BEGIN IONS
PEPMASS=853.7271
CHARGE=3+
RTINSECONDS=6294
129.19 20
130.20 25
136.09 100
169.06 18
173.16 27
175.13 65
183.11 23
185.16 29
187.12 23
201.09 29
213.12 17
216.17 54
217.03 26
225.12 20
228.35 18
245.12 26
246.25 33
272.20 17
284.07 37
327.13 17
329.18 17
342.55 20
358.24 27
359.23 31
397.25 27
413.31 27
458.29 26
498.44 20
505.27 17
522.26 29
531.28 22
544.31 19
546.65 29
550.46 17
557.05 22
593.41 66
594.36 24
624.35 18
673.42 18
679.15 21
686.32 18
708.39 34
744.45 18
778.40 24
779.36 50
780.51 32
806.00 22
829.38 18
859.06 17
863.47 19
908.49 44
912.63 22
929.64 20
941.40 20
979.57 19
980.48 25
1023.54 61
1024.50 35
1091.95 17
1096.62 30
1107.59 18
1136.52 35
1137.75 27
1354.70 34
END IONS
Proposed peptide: TNIENGDANYLSMLDEADAYIAR
P(correct): 99%
Other possibilities: none
PTMs: none | Molecular formula: C108H167N29O41S | Calculated mass: 2558.1595 Da | Error: -0.0 ppm | Protein match: Flavin-containing monooxygenase FMO (MSMEI_1641, I7FGZ2) | Protein positions: 277-299 | Protein's organism: Mycolicibacterium smegmatis | Measured neutral mass: 2558.159 Da
Ions assigned: 175.13 y1 | 246.25 y2 | 359.23 y3 | 522.26 y4 | 593.41 y5 | 708.39 y6 | 779.36 y7 | 908.49 y8 | 1023.54 y9 | 1136.52 y10 | 1354.70 y12 | 216.17 b2 | 329.18 b3 | 458.29 b4 | 744.45 b7 | 505.27 y4-NH3 | 1091.95 b20-H2O^2 | 544.31 a5 | 136.09 imm Y | 594.36 y5+i | 780.51 y7+i | 1024.50 y9+i

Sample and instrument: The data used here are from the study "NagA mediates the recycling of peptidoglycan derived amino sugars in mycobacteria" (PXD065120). Species sampled: Mycolicibacterium smegmatis. Experimental condition: material: whole cells; medium: Middlebrook 7H9; time: mid-exponential phase (OD600 0.8); genotype: wild type. Protein cleavage by trypsin. Measured on Orbitrap Fusion. Fragment m/z values are accurate only to about 0.5.